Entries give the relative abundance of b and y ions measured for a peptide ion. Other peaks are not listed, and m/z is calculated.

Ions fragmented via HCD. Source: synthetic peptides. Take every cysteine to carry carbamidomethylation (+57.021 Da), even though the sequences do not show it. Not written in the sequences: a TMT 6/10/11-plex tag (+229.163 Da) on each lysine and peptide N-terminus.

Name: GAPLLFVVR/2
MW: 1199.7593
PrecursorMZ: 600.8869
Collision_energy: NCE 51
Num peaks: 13
175.119 97 y1
274.187 11 y2
287.192 55 b1
358.229 100 b2
373.256 6 y3
455.282 23 b3
520.324 5 y4
568.366 90 b4
633.408 4 y5
681.450 34 b5
746.492 2 y6
828.518 4 b6
843.545 3 y7

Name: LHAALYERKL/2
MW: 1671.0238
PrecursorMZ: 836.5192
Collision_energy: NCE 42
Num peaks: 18
343.254 100 b1
480.313 54 b2
489.360 23 y2
551.350 38 b3
592.343 3 b8²⁺
622.387 33 b4
645.461 24 y3
665.396 14 y9²⁺
735.471 20 b5
774.503 7 y4
898.535 10 b6
937.567 11 y5
1027.577 11 b7
1050.651 9 y6
1121.688 17 y7
1183.678 5 b8
1192.725 23 y8
1329.784 34 y9

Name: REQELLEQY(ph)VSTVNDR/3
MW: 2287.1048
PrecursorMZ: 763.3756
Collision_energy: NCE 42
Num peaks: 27
175.119 82 y1
193.639 4 b1²⁺
252.132 3 y4²⁺
258.161 8 b2²⁺
290.146 10 y2
322.190 12 b3²⁺
386.271 9 b1
386.711 100 b4²⁺
404.189 18 y3
443.253 54 b5²⁺
499.795 36 b6²⁺
503.257 17 y4
515.314 12 b2
517.221 2 y8²⁺
564.317 49 b7²⁺
604.305 21 y5
628.346 47 b8²⁺
643.372 7 b3
691.337 57 y6
749.861 10 b9²⁺
772.415 34 b4
790.405 28 y7
799.395 2 b10²⁺
885.499 18 b5
998.583 9 b6
1033.435 10 y8
1127.626 12 b7

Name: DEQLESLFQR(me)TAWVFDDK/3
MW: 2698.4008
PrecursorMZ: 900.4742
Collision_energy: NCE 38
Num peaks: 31
345.197 46 b1
376.276 100 y1
474.240 27 b2
491.303 62 y2
602.298 25 b3
606.330 20 y3
715.382 21 b4
745.396 7 b10²⁺
753.398 37 y4
795.920 4 b11²⁺
828.441 6 y11²⁺
831.438 8 b12²⁺
844.425 25 b5
852.466 26 y5
924.478 10 b13²⁺
928.499 13 y13²⁺
931.457 21 b6
974.012 9 b14²⁺
993.020 9 y14²⁺
1038.546 17 y6
1044.541 18 b7
1047.547 4 b15²⁺
1049.562 7 y15²⁺
1105.060 32 b16²⁺
1109.583 11 y7
1113.591 5 y16²⁺
1162.573 26 b17²⁺
1178.113 10 y17²⁺
1191.609 14 b8
1210.631 15 y8
1319.668 7 b9